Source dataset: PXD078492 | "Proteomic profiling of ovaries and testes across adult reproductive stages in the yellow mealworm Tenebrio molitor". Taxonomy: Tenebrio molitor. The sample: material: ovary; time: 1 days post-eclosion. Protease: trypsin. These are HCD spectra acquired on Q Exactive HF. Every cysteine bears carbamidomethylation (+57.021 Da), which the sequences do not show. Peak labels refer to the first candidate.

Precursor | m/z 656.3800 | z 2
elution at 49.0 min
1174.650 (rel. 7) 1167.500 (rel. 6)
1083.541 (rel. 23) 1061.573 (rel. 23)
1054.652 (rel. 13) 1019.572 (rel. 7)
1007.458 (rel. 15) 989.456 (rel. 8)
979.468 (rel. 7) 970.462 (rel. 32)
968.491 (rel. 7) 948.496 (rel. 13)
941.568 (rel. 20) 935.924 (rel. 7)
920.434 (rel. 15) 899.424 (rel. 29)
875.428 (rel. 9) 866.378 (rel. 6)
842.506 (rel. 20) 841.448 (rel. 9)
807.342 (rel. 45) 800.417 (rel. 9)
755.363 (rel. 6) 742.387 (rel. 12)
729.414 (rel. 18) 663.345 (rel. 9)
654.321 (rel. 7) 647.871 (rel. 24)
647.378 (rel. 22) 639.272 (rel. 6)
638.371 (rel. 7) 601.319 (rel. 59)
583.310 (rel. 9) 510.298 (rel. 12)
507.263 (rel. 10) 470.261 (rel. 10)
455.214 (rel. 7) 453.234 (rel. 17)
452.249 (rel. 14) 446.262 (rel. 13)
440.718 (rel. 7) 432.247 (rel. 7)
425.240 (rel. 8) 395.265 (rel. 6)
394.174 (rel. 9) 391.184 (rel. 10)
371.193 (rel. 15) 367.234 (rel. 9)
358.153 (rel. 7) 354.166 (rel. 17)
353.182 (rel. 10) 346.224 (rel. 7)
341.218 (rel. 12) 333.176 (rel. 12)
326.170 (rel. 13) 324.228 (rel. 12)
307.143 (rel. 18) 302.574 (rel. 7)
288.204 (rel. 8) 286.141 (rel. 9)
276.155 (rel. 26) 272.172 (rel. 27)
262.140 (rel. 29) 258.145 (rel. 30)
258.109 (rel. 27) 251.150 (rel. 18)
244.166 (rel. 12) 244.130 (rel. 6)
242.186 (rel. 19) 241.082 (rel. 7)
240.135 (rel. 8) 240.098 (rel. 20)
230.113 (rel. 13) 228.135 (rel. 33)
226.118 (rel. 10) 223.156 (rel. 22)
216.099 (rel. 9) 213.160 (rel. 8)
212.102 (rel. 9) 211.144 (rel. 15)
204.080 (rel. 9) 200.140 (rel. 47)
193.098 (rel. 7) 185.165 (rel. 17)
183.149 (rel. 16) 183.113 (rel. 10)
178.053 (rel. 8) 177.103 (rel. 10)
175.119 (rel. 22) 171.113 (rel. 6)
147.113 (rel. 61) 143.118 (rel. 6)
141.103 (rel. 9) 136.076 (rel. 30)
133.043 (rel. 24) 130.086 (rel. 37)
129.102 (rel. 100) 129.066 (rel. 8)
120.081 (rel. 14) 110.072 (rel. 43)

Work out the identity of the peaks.
129.102 y(1)-H2O+
130.086 y(1)-NH3+
147.113 y(1)+
230.113 a(2)+
240.098 b(2)-H2O+
241.082 b(2)-NH3+
258.109 b(2)+
258.145 y(2)-H2O+
276.155 y(2)+
326.170 int. PID
353.182 b(3)-H2O+
354.166 b(3)-NH3+
371.193 b(3)+
391.184 y(3)+
452.249 b(4)-H2O+
453.234 b(4)-NH3+
455.214 int. PIDE
470.261 b(4)+
510.298 b(9)-NH3++
583.310 y(5)-H2O+
601.319 y(5)+
647.378 p-H2O++
647.871 p-NH3++
729.414 y(6)+
842.506 y(7)+
941.568 y(8)+
1019.572 b(9)-NH3+
1054.652 y(9)+

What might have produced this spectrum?
#1 QEIVLKPIDEK - 99%